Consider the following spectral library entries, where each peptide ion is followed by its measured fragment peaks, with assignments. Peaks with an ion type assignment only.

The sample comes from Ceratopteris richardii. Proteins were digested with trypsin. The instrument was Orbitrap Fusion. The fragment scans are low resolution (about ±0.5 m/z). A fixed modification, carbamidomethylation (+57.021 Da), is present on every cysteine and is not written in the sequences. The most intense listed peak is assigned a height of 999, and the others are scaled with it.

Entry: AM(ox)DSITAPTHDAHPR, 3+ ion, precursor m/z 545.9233
391.27 <111> <y3-H2O+>
421.15 <73> <b4+>
501.12 <151> <y9++>
595.20 <73> <y5+>
635.29 <106> <b6+>
651.84 <135> <y12++>
709.51 <999> <y13++>
833.42 <31> <y7+>
Match confidence: high, 99%

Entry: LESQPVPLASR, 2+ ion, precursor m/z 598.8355
215.11 <123> <a2+>
243.15 <91> <b2+>
440.28 <382> <b4-H2O+>
441.36 <85> <b4-H2O+ M+1>
458.26 <216> <b4+>
477.85 <189> <y9++>
590.18 <861> <parent-H2O++>
654.40 <317> <b6+>
655.27 <48> <b6+ M+1>
739.42 <999> <y7+>
740.35 <596> <y7+ M+1>
954.41 <193> <y9+>
955.56 <111> <y9+ M+1>
Match confidence: high, 98%

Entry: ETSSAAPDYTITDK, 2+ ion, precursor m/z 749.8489
363.10 <115> <y3+>
458.13 <134> <b5-H2O+>
476.15 <100> <b5+>
529.25 <349> <b6-H2O+>
547.16 <47> <b6+>
577.44 <54> <y5+>
635.00 <156> <y12++>
740.97 <233> <parent-H2O++>
855.21 <167> <y7+>
952.50 <999> <y8+>
953.41 <612> <y8+ M+1>
1023.42 <643> <y9+ or b10+>
1094.54 <149> <y10+>
1095.53 <45> <y10+ M+1>
1181.54 <49> <y11+>
1268.51 <63> <y12+>
Match confidence: high, 99%

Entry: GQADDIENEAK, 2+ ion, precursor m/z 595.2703
256.99 <90> <b3+>
354.92 <624> <b4-NH3+>
371.98 <162> <b4+>
461.07 <301> <y4+>
586.26 <999> <parent-H2O++>
703.10 <151> <y6+>
818.44 <148> <y7+>
933.08 <234> <y8+>
934.07 <101> <y8+ M+1>
955.11 <59> <b9-NH3+>
972.21 <189> <b9+>
1004.20 <653> <y9+>
1005.20 <228> <y9+ M+1>
Match confidence: high, 99%